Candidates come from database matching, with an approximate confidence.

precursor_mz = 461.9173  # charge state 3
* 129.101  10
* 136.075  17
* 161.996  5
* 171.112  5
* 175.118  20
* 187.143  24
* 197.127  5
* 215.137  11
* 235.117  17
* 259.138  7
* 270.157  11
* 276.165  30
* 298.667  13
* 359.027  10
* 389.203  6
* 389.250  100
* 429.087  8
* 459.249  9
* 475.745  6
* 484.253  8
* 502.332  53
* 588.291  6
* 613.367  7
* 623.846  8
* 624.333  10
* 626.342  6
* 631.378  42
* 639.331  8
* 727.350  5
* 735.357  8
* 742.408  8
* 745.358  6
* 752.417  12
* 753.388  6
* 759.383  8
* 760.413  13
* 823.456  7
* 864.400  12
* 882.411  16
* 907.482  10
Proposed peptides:
  HPK[GG]FEEILTR 99%
Mods: a diglycine remnant of ubiquitin on K3 | Elemental formula: C62H98N18O18 | Theoretical neutral mass: 1382.7306 Da | Precursor error: -0.4 ppm | Measured neutral mass: 1382.730 Da
Peak assignments: {"175.118": "y1", "187.143": "int(LT-CO)", "197.127": "int(LT-H2O)", "215.137": "int(LT)", "235.117": "b2", "259.138": "y2-NH3", "276.165": "y2", "389.250": "y3", "459.249": "b3-H2O", "502.332": "y4", "613.367": "y5-H2O", "623.846": "y9 2+", "624.333": "b4", "631.378": "y5", "735.357": "b5-H2O", "742.408": "y6-H2O", "760.413": "y6", "864.400": "b6-H2O", "882.411": "b6", "907.482": "y7"}

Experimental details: Sample organism: Mus musculus. The sample: material: tibialis anterior muscle (pooled); extract: diGly (K-ε-GG) ubiquitin remnant peptide enrichment. Peptides were generated by digestion with trypsin. Precursors were fragmented using HCD; instrument: Orbitrap Fusion Lumos.